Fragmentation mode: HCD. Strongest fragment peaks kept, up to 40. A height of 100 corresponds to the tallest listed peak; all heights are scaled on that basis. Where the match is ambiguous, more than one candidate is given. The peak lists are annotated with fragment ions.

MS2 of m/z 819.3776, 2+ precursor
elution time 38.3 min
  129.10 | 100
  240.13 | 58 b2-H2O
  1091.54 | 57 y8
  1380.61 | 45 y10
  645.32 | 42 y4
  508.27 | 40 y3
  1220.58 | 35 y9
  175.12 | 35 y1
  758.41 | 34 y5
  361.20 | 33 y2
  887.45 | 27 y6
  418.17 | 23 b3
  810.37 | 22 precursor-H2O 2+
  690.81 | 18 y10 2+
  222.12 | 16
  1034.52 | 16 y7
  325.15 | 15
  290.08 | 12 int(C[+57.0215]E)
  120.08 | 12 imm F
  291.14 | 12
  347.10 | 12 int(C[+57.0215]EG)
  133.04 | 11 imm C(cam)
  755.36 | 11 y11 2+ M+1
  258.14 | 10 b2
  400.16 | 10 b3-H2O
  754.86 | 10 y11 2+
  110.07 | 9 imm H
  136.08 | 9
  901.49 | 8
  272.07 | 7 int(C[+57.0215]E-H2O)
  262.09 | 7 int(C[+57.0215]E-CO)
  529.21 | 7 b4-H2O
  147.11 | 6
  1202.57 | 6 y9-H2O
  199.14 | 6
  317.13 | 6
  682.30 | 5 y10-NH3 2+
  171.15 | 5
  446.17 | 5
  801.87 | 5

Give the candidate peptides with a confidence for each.
1. EKC[+57.0215]EGFELHFWR 0.99